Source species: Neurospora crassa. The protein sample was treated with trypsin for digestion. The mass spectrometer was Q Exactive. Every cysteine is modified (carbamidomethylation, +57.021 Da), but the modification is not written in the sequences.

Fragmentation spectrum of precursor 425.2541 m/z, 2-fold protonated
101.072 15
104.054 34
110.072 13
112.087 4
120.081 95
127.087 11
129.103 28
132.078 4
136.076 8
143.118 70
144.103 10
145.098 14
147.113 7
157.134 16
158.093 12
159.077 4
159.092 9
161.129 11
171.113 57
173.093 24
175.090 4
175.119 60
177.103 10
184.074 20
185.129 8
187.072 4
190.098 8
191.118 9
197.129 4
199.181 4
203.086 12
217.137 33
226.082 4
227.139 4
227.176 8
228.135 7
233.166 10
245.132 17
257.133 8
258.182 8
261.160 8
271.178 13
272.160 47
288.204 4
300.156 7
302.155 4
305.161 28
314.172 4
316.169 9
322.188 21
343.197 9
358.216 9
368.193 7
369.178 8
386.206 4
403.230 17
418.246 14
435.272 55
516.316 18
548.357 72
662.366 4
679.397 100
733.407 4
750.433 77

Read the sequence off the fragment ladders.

Neutral mass 848.494 Da (precursor m/z 425.2541, 2+).

Series: y; read from: C-terminus; start: water plus a proton (19.018):
y1 175.119: +156.101 = R
y2 322.188: +147.069 = F
y3 435.272: +113.084 = L/I
y4 548.357: +113.085 = L/I
y5 679.397: +131.040 = M
y6 750.433: +71.036 = A
Taking the last y ion from MH+ leaves 99.07 = V

From a start of one proton (1.007), the b ions read from the N-terminal end:
b2 171.113: +170.106 = maybe A + V, or G + L/I; order not shown
b3 302.155: +131.042 = M

VAMLLFR, calculated mass 848.494 Da, is the peptide that was matched. The mass differences alone cannot distinguish L from I.

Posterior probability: 99%
Interpreted peaks:
| m/z | ion |
|---|---|
| 175.119 | y1+ +R |
| 322.188 | y2+ +F |
| 435.272 | y3+ +L |
| 548.357 | y4+ +L |
| 679.397 | y5+ +M |
| 750.433 | y6+ +A |
| 171.113 | b2+ +VA |
| 302.155 | b3+ +M |
| 158.093 | y1-NH3+ |
| 305.161 | y2-NH3+ |
| 418.246 | y3-NH3+ |
| 662.366 | y5-NH3+ |
| 733.407 | y6-NH3+ |
| 143.118 | a2+ |
| 175.090 | int AM-CO |
| 199.181 | int LL-CO |
| 203.086 | int AM |
| 217.137 | int ML-CO |
| 227.176 | int LL |
| 233.166 | int LF-CO |
| 245.132 | int ML |
| 261.160 | int LF |
| 316.169 | int AML |
| 358.216 | int MLL |
| 104.054 | M immonium |
| 112.087 | R-NH3 immonium |
| 120.081 | F immonium |